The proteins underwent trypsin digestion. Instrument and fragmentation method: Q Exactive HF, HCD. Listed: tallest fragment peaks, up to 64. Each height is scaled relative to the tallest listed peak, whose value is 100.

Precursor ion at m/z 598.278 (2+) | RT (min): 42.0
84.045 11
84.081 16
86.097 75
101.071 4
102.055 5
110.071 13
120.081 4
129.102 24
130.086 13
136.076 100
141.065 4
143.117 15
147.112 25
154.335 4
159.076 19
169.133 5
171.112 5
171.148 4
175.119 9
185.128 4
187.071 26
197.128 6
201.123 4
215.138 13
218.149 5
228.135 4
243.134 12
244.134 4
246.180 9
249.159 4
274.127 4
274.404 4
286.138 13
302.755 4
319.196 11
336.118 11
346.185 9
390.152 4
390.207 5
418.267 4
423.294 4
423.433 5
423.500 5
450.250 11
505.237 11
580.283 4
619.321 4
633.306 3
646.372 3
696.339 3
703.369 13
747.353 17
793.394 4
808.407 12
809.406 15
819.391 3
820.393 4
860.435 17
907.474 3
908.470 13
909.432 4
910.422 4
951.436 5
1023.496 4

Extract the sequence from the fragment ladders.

The precursor at m/z 598.278 with charge 2+ has a neutral mass of 1194.541 Da.

Reading the y ions from the C-terminus, with water plus a proton (19.018) as the start:
y1 147.112: +128.094 = K
y2 246.180: +99.068 = V
y ion 633.306: +387.126 = residues left unassigned
y ion 747.353: +114.047 = N
y ion 860.435: +113.082 = L/I
y ion 1023.496: +163.061 = Y
Gap from the last y ion to MH+: 172.05 = possibly D + G (order not shown)

That gives [172.05]YLN[387.126]VK; these steps do not settle the rest. Any L could be I.

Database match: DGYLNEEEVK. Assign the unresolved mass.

- DG: calculated 172.048, observed 172.05
- EEE: calculated 387.128, observed 387.126
Total: 1194.540 Da calculated, 1194.541 Da from the precursor.

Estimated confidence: confident
Peak labels:
147.11	y1 +K
246.18	y2 +V
633.31	y5 +EEE
747.35	y6 +N
860.44	y7 +L
1023.50	y8 +Y
336.12	b3 +DGY
129.10	y1-H2O
130.09	y1-NH3
228.14	internal LN
84.05	imm. E-H2O
84.08	imm. K-NH3
86.10	imm. L/I
102.06	imm. E
136.08	imm. Y